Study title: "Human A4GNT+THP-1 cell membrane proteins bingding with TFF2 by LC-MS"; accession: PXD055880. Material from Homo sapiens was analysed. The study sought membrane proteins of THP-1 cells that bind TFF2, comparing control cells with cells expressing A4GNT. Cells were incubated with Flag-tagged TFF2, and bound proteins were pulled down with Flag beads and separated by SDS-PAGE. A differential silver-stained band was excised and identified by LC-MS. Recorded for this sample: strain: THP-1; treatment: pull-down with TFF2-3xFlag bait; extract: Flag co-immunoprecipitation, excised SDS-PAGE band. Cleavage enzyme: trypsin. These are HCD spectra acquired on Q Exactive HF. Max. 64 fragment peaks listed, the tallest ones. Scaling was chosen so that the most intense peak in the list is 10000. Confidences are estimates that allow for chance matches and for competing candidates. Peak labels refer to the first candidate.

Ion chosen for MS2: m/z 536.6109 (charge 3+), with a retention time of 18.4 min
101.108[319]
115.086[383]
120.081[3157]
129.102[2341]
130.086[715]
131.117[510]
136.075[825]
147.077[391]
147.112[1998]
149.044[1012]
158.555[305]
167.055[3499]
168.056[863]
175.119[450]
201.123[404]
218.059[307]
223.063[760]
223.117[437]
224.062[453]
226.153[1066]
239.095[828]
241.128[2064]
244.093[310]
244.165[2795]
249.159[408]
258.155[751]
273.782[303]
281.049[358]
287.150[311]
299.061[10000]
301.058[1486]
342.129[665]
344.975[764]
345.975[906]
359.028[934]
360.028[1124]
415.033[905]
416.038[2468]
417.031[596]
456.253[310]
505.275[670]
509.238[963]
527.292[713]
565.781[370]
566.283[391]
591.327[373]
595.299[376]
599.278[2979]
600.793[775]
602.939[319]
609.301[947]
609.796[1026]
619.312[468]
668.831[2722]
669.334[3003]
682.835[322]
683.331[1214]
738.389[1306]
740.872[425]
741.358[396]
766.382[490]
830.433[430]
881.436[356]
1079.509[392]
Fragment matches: y1 +K 147.11 | y2 +P 244.17 | y8^2 505.28 | b2 +TR 258.16 | b5 +PED 599.28 | b8^2 +FRD 509.24 | b9^2 +L 565.78 | b10^2 +S 609.30 | b11^2 +F 682.84 | y1-18 129.10 | y1-17 130.09 | y2-18 226.15 | b2-17 241.13 | internal PED 342.13 | immonium K 101.11 | immonium F 120.08 | b9^2 iso1 566.28
Best hit: TRPEDFRDLSFPK
P(correct): 99%
Modified residues: none
Theoretical neutral mass: 1606.8104 Da
Backbone bonds with an ion: 7 of 12
From protein: Insulin receptor (INSR, P06213)
Taxon: Homo sapiens
Measured neutral mass: 1606.811 Da
Residues whose order the peaks leave open: T1-R2, P3-D5, F6-D8